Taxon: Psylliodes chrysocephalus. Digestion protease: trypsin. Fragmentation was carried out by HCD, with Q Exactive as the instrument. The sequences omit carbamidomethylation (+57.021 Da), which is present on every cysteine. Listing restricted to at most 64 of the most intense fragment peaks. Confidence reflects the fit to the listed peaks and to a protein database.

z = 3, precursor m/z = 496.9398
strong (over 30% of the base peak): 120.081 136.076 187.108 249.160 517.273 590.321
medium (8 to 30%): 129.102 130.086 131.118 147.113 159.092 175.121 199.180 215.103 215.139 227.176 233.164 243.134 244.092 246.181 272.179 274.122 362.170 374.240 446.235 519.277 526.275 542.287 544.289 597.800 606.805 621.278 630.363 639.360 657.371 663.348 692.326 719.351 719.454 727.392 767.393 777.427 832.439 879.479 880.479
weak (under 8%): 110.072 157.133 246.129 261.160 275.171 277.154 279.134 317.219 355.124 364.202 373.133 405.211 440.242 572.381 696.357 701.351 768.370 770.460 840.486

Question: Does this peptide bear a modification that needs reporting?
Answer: No, none.

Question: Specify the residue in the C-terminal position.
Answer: Lysine, written K.

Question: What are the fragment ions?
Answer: y1+ at 147.11, y2+ at 246.18, y5+ at 519.28, y6+ at 590.32, y7+ at 719.35, y8+ at 832.44, b4+ at 544.29, b5+ at 657.37, b6+ at 770.46, y1-H2O+ at 129.10, y1-NH3+ at 130.09, y7-H2O+ at 701.35, b4-H2O+ at 526.28, b5-H2O+ at 639.36, b12-NH3++ at 663.35, Imm-W at 159.09

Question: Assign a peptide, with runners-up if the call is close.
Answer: KWQTLIEASADVK, 99%
Another precursor seems to contribute: DVFIAAAER [z=2] - y1+ at 175.12, b2+ at 215.10, b3+ at 362.17, y4+ at 446.24, y5+ at 517.27, y7+ at 777.43